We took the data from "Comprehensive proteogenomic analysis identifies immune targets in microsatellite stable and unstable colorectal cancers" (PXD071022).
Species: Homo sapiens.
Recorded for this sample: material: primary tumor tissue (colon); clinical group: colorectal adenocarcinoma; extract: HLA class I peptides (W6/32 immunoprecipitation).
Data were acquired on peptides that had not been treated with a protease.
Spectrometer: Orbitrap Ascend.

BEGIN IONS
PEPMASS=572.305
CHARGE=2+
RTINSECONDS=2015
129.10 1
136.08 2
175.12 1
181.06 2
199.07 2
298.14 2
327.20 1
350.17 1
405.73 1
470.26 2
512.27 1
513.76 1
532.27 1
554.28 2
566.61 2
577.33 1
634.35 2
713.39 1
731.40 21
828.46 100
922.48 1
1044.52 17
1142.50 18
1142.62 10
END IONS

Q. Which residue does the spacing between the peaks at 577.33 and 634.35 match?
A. The gap comes to 57.02. The residue that fits is glycine (G), residue mass 57.02.

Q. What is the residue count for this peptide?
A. 11 residues in total.

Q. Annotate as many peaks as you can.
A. 175.12 [y1 +R], 577.33 [y5], 634.35 [y6 +G], 731.40 [y7 +P], 828.46 [y8 +P], 713.39 [y7-H2O], 405.73 [y8-H2O++], 199.07 [b2-H2O], 298.14 [b3-H2O], 470.26 [internal-PGTTI]

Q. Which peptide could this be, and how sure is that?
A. ESVPPGTTISR
Probability correct: 99%
Alternatives: none found

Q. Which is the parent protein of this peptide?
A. Polyamine-modulated factor 1 (PMF1, Q6P1K2), residues 24 to 34.

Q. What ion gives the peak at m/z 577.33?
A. Ion: y5. m/z: 577.33. Corresponds to the last 5 residues (TTISR), charge 1+.